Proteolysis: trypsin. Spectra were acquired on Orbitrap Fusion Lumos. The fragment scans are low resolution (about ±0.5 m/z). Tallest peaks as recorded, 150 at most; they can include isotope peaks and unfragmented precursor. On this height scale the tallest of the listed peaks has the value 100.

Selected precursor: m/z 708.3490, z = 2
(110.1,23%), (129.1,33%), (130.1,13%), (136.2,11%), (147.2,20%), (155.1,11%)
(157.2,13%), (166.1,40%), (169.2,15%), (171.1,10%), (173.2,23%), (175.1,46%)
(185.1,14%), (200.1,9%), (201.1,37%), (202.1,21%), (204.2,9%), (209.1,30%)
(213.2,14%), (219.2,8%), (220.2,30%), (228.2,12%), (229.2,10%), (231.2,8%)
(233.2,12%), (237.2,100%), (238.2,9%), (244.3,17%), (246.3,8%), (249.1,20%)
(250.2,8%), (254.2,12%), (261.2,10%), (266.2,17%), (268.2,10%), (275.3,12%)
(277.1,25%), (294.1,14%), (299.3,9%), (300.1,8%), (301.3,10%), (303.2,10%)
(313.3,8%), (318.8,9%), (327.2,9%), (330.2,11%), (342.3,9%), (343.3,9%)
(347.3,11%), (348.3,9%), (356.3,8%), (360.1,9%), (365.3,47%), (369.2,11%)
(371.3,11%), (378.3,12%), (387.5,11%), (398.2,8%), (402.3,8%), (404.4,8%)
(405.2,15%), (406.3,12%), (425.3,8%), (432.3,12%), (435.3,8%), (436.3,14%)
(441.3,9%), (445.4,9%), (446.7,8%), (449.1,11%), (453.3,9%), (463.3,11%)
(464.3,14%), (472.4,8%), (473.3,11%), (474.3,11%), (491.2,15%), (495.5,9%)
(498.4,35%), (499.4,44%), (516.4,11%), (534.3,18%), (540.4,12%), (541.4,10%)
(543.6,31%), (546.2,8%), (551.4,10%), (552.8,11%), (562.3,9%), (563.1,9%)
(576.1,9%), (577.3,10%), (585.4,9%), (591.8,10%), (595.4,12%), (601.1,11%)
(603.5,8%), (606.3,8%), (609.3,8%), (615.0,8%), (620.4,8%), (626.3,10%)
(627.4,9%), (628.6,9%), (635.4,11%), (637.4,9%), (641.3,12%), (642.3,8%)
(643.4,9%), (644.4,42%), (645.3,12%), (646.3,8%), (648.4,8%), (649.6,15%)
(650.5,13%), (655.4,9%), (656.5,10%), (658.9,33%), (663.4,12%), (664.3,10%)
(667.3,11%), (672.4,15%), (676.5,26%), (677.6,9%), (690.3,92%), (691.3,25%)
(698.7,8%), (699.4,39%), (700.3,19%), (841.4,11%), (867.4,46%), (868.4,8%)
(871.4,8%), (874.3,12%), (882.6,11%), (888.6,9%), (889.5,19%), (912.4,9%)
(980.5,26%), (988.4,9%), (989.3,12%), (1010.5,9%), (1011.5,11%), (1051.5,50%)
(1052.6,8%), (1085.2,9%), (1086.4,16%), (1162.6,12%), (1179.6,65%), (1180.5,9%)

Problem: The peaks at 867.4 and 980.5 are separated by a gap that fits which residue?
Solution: Spacing 113.1 -> leucine or isoleucine (L/I), residue mass 113.1.

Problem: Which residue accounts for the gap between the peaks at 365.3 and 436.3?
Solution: The gap equals 71.0 and corresponds to alanine (A), which has a residue mass of 71.0.

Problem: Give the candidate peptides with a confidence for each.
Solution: VHQALGFEETER
ID confidence: 0.99

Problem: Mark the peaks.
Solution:
110.1  imm H
157.2  y1-H2O
175.1  y1
209.1  a2
219.2  b2-H2O
237.2  b2
347.3  b3-H2O
365.3  b3
405.2  y3
425.3  y7-H2O++
436.3  b4
534.3  y4
606.3  b6
658.9  y11++
663.4  y5
699.4  parent-H2O++
867.4  y7
868.4  y7 M+1
980.5  y8
1011.5  b9
1051.5  y9
1052.6  y9 M+1
1162.6  y10-NH3
1179.6  y10
1180.5  y10 M+1

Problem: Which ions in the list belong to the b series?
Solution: b2, b3, b4, b6 and b9.

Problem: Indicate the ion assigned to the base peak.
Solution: m/z 237.2, ion b2, the first 2 residues (VH), charge 1+.

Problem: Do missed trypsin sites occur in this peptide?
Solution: No missed cleavages.